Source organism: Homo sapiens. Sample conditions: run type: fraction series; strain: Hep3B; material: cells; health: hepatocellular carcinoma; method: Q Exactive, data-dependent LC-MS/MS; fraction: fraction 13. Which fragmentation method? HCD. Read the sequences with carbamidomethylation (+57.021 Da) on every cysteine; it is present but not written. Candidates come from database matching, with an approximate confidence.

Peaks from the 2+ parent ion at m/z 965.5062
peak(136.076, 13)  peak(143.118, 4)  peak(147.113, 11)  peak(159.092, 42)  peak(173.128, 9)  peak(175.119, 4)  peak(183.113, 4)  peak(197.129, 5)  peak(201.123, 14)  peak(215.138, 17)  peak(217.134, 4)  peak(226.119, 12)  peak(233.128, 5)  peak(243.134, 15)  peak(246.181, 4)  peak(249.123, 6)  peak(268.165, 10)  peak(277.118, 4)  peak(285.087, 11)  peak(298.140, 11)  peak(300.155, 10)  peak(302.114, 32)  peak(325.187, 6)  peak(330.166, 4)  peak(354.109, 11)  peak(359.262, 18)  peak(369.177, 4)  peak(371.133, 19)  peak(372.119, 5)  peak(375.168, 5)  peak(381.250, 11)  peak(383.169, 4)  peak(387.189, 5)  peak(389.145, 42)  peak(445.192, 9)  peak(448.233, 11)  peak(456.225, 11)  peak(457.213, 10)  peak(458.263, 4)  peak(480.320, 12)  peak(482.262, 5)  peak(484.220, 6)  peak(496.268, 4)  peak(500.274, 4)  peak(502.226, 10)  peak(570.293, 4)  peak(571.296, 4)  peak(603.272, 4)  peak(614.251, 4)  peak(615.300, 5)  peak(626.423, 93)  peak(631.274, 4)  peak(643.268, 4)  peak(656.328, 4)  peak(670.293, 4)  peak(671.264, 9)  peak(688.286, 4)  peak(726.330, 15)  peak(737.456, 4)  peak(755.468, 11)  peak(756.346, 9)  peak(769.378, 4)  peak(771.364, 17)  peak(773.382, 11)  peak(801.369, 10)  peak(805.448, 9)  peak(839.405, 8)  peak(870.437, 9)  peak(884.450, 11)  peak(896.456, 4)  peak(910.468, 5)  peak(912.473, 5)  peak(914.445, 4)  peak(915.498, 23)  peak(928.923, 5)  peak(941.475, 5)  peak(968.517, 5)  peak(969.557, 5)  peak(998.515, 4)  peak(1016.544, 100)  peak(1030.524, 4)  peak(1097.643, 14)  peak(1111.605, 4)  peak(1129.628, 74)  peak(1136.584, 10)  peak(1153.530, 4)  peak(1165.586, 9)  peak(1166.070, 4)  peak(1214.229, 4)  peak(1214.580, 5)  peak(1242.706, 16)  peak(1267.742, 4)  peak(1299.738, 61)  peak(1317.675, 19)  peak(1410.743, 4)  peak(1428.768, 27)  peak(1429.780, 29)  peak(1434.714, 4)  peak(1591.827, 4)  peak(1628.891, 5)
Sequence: WDSLEGLLTCEPGLLVK (99%)
Precursor mass error: +3.2 ppm
Explained intensity: 68%
Protein: Ankyrin repeat domain-containing protein SOWAHC (SOWAHC, Q53LP3)
Residues: 280-296
Taxon: Homo sapiens
Observed mass: 1928.998 Da
Order not fixed by the main ion series: W1-D2, P12-L14
Fragment ions:
y(1)+: 147.11
imm W: 159.09
internal SL-CO: 173.13
internal SL-H2O: 183.11
internal LT-H2O: 197.13
internal SL: 201.12
internal LT: 215.14
internal LE: 243.13
y(2)+: 246.18
internal PGL: 268.17
internal LEG: 300.16
b(2)+: 302.11
internal SLE: 330.17
y(3)+: 359.26
b(3)-H2O+: 371.13
internal LTC: 375.17
internal PGLL: 381.25
internal SLEG: 387.19
b(3)+: 389.15
internal DSLE: 445.19
internal PGLLV: 480.32
b(4)-H2O+: 484.22
b(4)+: 502.23
y(6)+: 626.42
b(5)+: 631.27
b(6)-H2O+: 670.29
b(6)+: 688.29
y(7)-H2O+: 737.46
y(7)+: 755.47
a(7)+: 773.38
b(7)+: 801.37
b(8)-H2O+: 896.46
b(8)+: 914.45
y(8)+: 915.50
y(9)-H2O+: 998.52
y(9)+: 1016.54
y(10)-H2O+: 1111.61
y(10)+: 1129.63
y(11)+: 1242.71
y(12)+: 1299.74
y(13)-H2O+: 1410.74
y(13)+: 1428.77
y(13)+ M+1: 1429.78
y(15)+: 1628.89